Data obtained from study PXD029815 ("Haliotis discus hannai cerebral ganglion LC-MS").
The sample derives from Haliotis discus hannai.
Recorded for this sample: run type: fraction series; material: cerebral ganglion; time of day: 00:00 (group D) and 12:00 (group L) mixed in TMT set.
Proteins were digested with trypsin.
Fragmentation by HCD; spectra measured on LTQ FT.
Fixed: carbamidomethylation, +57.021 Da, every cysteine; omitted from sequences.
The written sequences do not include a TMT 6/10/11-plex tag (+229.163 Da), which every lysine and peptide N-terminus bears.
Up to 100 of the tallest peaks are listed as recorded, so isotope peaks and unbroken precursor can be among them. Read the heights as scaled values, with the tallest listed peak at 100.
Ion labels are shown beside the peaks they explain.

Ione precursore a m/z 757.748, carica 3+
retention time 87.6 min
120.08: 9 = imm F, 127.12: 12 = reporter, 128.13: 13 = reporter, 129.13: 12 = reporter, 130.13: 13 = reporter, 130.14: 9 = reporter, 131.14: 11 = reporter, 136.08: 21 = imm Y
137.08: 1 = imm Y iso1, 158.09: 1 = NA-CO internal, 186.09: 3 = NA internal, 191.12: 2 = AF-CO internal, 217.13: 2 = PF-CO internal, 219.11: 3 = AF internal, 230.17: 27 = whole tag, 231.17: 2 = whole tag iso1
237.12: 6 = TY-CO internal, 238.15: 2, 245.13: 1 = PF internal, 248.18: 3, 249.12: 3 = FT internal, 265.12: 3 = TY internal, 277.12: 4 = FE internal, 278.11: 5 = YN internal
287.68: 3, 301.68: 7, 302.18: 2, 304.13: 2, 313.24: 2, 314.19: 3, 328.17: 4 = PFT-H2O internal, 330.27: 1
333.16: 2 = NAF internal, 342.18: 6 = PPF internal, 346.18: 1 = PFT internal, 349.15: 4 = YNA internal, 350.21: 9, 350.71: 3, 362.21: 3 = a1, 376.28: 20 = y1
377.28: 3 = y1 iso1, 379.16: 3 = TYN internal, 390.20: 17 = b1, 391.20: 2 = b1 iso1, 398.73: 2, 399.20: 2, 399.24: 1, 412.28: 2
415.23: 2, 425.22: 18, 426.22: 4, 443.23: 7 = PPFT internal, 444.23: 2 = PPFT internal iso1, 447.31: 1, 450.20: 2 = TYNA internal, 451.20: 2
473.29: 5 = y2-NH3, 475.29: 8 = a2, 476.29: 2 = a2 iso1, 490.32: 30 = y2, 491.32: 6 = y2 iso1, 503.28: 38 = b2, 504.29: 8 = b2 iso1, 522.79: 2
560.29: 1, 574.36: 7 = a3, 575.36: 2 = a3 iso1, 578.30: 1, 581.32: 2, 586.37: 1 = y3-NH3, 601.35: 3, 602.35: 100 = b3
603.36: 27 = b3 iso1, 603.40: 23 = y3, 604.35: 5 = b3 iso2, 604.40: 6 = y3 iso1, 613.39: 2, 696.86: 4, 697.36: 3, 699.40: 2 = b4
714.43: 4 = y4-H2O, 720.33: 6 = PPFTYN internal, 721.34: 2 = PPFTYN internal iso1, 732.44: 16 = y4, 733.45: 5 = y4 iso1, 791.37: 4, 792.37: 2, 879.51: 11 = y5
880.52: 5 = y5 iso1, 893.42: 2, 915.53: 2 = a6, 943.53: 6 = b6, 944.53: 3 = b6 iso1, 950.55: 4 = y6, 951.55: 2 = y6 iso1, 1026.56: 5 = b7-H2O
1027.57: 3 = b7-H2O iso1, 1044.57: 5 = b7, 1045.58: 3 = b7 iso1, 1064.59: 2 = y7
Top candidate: CIVPPFTYNAFELNK
Certainty: 99%
Competing matches: none
Chemical formula: C101[13C]8H165N21[15N]2O27S
Cleavages seen: 13 of 14
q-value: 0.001
Neutral mass: 2270.222 Da